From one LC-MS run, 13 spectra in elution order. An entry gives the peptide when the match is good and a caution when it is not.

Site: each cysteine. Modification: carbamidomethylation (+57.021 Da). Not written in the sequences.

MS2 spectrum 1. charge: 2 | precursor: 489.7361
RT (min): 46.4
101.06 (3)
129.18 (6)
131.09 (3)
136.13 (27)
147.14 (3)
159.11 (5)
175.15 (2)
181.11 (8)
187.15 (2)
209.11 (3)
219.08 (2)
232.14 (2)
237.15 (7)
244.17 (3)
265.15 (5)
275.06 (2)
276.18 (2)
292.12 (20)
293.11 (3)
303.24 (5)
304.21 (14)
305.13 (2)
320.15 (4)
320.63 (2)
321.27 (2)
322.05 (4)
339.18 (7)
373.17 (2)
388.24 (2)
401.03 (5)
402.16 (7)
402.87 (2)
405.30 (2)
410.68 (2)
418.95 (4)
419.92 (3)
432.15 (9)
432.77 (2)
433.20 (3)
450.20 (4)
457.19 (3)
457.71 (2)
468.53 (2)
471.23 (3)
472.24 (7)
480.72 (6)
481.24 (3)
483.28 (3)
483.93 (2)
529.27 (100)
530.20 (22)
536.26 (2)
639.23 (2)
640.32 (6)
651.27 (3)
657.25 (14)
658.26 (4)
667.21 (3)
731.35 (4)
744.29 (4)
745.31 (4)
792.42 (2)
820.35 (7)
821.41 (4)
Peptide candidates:
1) GTYQPEAGR (99%)
Mass error: +1.0 ppm
From protein: Signal peptide, CUB and EGF-like domain-containing protein 3 (Scube3, Q66PY1)
Identified fragments: a2 (131.09) | Imm-Y (136.13) | b2 (159.11) | y1 (175.15) | y2 (232.14) | y3 (303.24) | b3-18 (304.21) | b3 (322.05) | y4 or b4-18 (432.15) | b4 (450.20) | y5 (529.27) | y6-18 (639.23) | y6-17 (640.32) | y6 (657.25) | y7 (820.35) | y7 iso1 (821.41)

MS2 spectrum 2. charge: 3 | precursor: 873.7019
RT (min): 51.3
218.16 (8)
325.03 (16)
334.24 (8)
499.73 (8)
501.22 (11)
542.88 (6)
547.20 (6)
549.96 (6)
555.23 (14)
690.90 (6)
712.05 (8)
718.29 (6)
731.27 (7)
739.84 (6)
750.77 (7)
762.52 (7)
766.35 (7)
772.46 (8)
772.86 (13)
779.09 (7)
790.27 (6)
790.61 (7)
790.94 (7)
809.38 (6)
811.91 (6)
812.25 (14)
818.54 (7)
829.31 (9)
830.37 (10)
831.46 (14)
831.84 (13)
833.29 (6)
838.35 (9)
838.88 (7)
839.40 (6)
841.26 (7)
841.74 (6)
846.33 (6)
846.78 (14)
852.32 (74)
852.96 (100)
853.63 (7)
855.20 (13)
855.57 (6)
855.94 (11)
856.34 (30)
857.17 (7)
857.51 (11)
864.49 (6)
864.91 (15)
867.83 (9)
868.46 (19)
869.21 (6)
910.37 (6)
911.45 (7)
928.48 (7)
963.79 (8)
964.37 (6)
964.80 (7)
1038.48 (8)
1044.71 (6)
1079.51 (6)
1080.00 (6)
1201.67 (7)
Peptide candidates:
1) GEM(+15.99)ETEAKGESESEAKGEM(+15.99)ETEAK (90%)
Mass error: -0.3 ppm
From protein: Germ cell nuclear acidic protein (Gcna, A0A1D9BZF0)
Identified fragments: y2 (218.16) | b3 (334.24) | y10^2+ (555.23) | b16-18^2+ or b16-17^2+ (846.78) | y7 (852.96) | prec-18^3+ (867.83) | y8 (910.37) | y17^2+ (928.48) | y18^2+ (963.79) | y9 (1038.48) | b22^2+ (1201.67)

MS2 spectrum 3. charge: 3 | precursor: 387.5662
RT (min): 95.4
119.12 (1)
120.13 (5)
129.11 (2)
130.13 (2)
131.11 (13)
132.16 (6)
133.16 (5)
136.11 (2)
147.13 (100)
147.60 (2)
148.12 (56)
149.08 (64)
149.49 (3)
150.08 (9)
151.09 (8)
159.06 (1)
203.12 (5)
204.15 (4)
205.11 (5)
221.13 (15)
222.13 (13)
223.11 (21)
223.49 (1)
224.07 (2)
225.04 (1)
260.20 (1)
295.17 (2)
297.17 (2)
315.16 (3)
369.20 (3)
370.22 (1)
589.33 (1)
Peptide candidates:
1) FYQIHLLVK (35%)
Identified fragments: y1 (147.13)

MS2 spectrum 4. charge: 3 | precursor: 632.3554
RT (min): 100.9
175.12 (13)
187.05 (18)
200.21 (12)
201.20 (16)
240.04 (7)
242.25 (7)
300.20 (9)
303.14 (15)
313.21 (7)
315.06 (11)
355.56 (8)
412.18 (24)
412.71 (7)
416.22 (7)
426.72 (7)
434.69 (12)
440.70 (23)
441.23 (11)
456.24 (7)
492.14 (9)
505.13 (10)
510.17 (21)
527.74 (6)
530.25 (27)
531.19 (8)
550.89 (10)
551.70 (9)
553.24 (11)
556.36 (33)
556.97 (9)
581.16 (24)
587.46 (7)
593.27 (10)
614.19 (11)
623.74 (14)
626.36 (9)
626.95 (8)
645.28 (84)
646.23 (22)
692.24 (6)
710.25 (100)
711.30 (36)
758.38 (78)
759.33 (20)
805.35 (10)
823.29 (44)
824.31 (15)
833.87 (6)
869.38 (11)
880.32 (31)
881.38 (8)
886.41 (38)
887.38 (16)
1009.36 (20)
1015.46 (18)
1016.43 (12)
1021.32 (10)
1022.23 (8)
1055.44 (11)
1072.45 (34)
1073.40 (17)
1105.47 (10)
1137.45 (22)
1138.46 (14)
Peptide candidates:
1) EKDLLPSPAGPILSKDSK (90%)
Mass error: +1.7 ppm
From protein: AF4/FMR2 family member 4 (Aff4, Q9ESC8)
Identified fragments: y3^2+ (175.12) | b3^2+ (187.05) | b2-18 (240.04) | b5^2+ (300.20) | b8^2+ (440.70) | b10^2+ (505.13) | b11^2+ (553.24) | y11^2+ (556.97) | b5-18 (581.16) | prec-18^3+ (626.36) | b14^2+ (710.25) | y8-18 (869.38) | b8 (880.32) | b8 iso1 (881.38) | y10 (1015.46) | y10 iso1 (1016.43) | b11 (1105.47)

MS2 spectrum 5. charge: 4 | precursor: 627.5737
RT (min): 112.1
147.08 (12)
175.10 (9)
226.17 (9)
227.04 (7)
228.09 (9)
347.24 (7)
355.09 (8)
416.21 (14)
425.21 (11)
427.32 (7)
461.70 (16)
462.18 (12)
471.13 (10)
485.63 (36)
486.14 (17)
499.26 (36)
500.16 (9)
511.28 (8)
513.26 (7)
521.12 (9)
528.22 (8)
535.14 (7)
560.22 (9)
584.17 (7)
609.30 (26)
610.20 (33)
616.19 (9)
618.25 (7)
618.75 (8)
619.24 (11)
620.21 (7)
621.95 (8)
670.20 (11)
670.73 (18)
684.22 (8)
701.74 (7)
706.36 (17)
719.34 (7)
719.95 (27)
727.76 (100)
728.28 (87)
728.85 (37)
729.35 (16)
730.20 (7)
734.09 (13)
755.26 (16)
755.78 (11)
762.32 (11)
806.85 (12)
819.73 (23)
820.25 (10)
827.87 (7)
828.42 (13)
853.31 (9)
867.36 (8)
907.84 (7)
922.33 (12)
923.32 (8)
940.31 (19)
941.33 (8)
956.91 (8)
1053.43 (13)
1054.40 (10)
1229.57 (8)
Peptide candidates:
1) IRDNPPCSIPQESLNILHEFK (90%)
Mass error: +0.7 ppm
Identified fragments: y1 (147.08) | b6^2+ (347.24) | b7^2+ (427.32) | a4 or b8^2+ (471.13) | y12^3+ (485.63) | b4 (499.26) | b4 iso1 (500.16) | y4 (560.22) | y12^2+ (727.76) | y14^2+ (828.42) | b7 (853.31) | y15^2+ (907.84) | b8-18 (922.33) | b8-18 iso1 (923.32) | b8 (940.31) | b8 iso1 (941.33) | y16^2+ (956.91) | b9 (1053.43) | b9 iso1 (1054.40) | y10 (1229.57)

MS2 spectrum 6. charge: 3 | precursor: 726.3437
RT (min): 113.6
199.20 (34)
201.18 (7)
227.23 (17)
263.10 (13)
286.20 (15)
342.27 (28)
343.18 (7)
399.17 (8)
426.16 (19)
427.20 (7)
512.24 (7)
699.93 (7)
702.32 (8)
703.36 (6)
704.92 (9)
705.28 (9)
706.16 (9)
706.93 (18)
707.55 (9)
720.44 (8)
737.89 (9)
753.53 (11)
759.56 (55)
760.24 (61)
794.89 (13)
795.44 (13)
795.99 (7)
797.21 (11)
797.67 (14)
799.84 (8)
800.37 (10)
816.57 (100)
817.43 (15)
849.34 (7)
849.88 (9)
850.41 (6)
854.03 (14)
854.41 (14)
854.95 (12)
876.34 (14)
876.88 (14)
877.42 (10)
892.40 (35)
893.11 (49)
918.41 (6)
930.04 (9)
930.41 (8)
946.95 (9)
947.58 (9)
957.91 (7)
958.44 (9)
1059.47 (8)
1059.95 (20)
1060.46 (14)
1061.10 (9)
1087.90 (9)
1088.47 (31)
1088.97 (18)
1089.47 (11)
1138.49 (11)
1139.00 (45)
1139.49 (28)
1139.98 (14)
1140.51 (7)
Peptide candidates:
1) M(+15.99)DYYNALNLYM(+15.99)HQVLTR (90%)
Mass error: +0.5 ppm
From protein: F-box only protein 21 (Fbxo21, Q8VDH1)
Identified fragments: b2 (263.10) | b3 (426.16) | b3 iso1 (427.20) | y11^2+ (702.32) | prec-18^3+ (720.44) | y12^2+ (737.89) | y6 (753.53) | y13^2+ (794.89) | y14^2+ (876.88) | y15^2+ (958.44)

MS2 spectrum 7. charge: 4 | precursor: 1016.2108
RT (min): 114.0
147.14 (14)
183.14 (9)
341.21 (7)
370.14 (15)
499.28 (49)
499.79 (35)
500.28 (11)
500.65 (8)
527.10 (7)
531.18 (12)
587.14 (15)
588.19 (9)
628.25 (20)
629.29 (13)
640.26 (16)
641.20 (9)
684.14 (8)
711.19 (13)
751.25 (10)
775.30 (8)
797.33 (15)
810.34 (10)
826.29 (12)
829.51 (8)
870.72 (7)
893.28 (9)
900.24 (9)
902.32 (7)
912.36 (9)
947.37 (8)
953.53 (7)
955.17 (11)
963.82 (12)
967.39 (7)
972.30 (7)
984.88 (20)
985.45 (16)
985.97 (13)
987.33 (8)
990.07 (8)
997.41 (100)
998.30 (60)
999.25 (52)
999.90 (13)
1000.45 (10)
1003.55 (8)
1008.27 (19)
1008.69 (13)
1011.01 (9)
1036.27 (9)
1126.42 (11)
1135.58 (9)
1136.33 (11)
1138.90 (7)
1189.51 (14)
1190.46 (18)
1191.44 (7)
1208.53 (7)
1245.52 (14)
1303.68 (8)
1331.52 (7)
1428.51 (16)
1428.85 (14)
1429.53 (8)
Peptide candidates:
1) ADPQDLADPQDRGDSQDM(+15.99)PSLPGTSDEPIPSGQPVCPR (90%)
Mass error: +3.1 ppm
From protein: Germ cell nuclear acidic protein (Gcna, A0A1D9BZF0)
Identified fragments: y9^2+ (499.28) | b5 (527.10) | y4 (531.18) | y5 (628.25) | b6 (640.26) | b6 iso1 (641.20) | b7 (711.19) | b8 (826.29) | y8 (900.24) | y9 (997.41) | y9 iso1 (998.30) | b21-17^2+ or b21-18^2+ (1126.42) | y11-18 (1189.51) | y11-17 (1190.46) | y11-17 iso1 (1191.44) | b27^2+ (1428.51)

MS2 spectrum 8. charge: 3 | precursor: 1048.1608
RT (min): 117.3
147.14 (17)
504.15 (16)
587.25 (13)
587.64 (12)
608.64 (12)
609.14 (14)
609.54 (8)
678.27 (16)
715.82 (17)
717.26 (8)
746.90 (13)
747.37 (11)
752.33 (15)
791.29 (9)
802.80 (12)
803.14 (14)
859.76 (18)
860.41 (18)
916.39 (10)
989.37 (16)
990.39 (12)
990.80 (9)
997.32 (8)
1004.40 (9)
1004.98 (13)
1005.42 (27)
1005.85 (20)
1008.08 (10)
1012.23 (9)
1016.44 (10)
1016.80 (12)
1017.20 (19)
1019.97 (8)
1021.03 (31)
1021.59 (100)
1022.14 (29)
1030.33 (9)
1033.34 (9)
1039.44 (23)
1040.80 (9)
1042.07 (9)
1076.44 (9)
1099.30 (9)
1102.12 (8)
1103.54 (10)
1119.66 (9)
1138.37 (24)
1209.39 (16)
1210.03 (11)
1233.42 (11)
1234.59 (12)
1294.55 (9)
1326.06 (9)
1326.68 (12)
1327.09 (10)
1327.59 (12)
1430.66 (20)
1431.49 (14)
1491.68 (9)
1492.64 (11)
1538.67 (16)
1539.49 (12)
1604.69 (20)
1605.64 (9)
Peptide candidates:
1) GDPEPPDHCLFSSVPEASTQSLLTSQSQK (90%)
Mass error: +1.4 ppm
From protein: Mediator of DNA damage checkpoint protein 1 (Mdc1, Q5PSV9)
Identified fragments: y1 (147.14) | y6 (678.27) | y7 (791.29) | y15^2+ (803.14) | b9 (1005.42) | b20^2+ (1076.44) | y10 (1119.66) | b23^2+ (1233.42) | b25^2+ (1327.59) | b14 (1538.67) | b14 iso1 (1539.49) | y15 (1604.69) | y15 iso1 (1605.64)

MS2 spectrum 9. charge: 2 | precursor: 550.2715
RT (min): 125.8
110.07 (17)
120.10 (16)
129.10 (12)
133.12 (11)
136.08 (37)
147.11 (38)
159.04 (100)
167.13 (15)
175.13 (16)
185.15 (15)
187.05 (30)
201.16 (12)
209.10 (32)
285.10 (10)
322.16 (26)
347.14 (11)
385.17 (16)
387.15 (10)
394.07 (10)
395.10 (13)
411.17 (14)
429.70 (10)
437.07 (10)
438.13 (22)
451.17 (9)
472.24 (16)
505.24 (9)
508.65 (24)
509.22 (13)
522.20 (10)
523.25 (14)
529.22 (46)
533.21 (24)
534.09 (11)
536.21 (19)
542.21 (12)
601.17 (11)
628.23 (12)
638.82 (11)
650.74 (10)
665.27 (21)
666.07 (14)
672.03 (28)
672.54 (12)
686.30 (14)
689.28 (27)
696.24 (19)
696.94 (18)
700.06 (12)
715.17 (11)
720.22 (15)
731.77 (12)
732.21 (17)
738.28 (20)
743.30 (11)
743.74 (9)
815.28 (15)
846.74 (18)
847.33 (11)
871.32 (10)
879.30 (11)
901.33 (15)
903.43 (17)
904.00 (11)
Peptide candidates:
1) (-17.03)-QIWCGSPIR (99%)
Mass error: +0.4 ppm
From protein: Ribosomal oxygenase 2 (Riox2, Q8CD15)
Identified fragments: Imm-W (159.04) | y1 (175.13) | y3 (385.17) | b3-17 (394.07) | b3 (411.17) | y7^2+ (438.13) | y4 (472.24) | y5 (529.22) | b5 (628.23) | y6 (689.28) | b6 (715.17)

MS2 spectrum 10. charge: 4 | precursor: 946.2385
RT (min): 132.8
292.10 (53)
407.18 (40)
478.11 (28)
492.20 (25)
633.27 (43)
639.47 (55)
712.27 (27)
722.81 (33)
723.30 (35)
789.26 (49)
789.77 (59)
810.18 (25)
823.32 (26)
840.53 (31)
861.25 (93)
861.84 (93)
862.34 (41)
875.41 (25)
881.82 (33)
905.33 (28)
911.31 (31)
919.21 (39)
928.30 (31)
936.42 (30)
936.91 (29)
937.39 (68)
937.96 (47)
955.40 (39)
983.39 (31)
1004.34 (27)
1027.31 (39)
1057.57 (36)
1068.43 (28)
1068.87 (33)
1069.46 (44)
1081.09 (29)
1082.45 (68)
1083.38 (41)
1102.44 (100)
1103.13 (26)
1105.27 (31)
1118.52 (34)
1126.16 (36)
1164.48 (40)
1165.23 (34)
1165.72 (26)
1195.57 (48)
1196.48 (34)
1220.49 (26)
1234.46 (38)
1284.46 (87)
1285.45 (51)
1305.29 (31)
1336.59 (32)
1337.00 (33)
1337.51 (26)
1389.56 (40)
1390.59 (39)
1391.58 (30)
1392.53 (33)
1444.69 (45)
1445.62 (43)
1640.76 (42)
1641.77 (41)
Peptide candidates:
1) YQDAPGVEHIPVVQIDLSVPLKVPGM(+15.99)PM(+15.99)SDQYVK (90%)
Mass error: +3.8 ppm
From protein: AP-3 complex subunit delta-1 (Ap3d1, O54774)
Identified fragments: b2 (292.10) | b3 (407.18) | b4 (478.11) | y8^2+ (492.20) | b17^2+ (937.96) | y8 (983.39) | y19^2+ (1068.87) | y30^3+ (1102.44) | y31^3+ (1126.16) | y32^3+ (1164.48) | y11 (1284.46) | y11 iso1 (1285.45) | y24^2+ (1337.00)

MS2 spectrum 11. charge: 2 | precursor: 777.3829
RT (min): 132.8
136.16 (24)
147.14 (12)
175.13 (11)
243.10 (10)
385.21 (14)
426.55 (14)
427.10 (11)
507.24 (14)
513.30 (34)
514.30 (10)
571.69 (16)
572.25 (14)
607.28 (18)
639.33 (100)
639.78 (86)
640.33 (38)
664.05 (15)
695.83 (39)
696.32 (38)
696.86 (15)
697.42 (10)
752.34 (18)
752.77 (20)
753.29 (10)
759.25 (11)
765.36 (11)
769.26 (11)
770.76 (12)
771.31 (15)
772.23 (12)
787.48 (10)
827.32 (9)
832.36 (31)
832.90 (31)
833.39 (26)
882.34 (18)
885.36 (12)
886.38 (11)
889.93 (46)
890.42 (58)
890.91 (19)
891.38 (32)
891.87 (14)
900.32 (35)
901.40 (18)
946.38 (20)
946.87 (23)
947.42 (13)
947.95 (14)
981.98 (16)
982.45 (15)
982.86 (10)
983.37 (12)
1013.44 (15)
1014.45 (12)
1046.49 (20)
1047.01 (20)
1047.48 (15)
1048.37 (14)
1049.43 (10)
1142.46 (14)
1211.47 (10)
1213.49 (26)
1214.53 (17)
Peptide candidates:
1) YDDGRGPPGNPPRR (90%)
Mass error: +1.1 ppm
From protein: Selenoprotein K (Selenok, Q9JLJ1)
Identified fragments: y1 (175.13) | y4-18 (507.24) | b5 (607.28) | y5 (639.33) | b6 (664.05) | y13^2+ (695.83) | y6 (696.32) | y8 (890.42)

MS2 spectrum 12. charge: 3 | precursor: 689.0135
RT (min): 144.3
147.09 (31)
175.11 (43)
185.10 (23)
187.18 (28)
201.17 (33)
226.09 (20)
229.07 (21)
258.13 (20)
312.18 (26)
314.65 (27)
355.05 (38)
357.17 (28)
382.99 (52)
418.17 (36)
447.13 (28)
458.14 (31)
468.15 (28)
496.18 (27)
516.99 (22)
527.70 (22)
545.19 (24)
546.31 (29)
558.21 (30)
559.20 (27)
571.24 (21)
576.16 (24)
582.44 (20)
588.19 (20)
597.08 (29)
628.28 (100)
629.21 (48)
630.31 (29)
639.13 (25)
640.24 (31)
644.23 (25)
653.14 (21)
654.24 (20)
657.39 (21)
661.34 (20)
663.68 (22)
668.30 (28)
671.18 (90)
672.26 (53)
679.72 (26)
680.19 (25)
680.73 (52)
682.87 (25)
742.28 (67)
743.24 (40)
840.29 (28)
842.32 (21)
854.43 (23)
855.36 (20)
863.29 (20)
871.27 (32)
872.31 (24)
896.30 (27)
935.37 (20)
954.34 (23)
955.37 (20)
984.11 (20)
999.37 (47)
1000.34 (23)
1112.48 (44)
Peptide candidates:
1) (-17.03)-QSSPLTQDIIQENPLQDR (99%)
Mass error: +3.1 ppm
From protein: Breast cancer anti-estrogen resistance protein 3 homolog (Bcar3, Q9QZK2)
Identified fragments: y1 (175.11) | y5^2+ (314.65) | b4 (382.99) | y3 (418.17) | a5 or b9-18^2+ (468.15) | b5 (496.18) | y5 (628.28) | y5 iso1 (629.21) | y11^2+ (671.18) | y6 (742.28) | y6 iso1 (743.24) | b8 (840.29) | y14^2+ (842.32) | y7 (871.27) | b9-18 (935.37) | y8 (999.37) | y8 iso1 (1000.34) | y9 (1112.48)

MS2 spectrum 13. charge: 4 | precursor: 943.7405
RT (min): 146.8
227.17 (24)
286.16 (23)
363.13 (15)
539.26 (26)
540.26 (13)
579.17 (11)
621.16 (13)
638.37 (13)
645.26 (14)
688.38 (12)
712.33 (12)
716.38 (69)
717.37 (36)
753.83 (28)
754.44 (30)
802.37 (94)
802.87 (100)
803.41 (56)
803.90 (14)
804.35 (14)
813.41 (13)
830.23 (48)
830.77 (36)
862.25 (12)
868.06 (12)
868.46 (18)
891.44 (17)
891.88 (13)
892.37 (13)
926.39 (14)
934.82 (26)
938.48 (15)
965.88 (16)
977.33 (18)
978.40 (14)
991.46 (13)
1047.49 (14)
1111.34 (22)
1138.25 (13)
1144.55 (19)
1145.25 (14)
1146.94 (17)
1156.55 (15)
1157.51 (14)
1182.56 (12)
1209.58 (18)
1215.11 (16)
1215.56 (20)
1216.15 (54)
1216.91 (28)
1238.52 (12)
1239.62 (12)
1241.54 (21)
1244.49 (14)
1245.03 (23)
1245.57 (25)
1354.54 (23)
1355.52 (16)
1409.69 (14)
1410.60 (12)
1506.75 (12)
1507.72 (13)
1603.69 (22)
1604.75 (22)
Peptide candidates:
1) HPLILAAPPPDSPAAEDVYDVPPPAPDLYDVPPGLR (90%)
Mass error: +3.5 ppm
From protein: Breast cancer anti-estrogen resistance protein 1 (Bcar1, Q61140)
Identified fragments: y5 (539.26) | y6 (638.37) | b6 (645.26) | a7 (688.38) | b7 (716.38) | b7 iso1 (717.37) | y14^2+ (753.83) | y15^2+ (802.87) | b8 (813.41) | y18^2+ (991.46) | y10 (1144.55) | b23^2+ (1182.56) | b12 (1209.58) | y11 (1241.54) | y13 (1409.69) | y13 iso1 (1410.60) | y14 (1506.75) | y14 iso1 (1507.72) | y15 (1603.69) | y15 iso1 (1604.75)

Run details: The sample under study is from Mus musculus. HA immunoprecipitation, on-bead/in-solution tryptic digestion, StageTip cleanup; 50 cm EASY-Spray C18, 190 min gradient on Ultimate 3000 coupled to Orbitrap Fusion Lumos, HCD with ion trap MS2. Proteins were digested with trypsin. Setup: Orbitrap Fusion Lumos, HCD. Expect fragment mass errors of up to 0.5 m/z.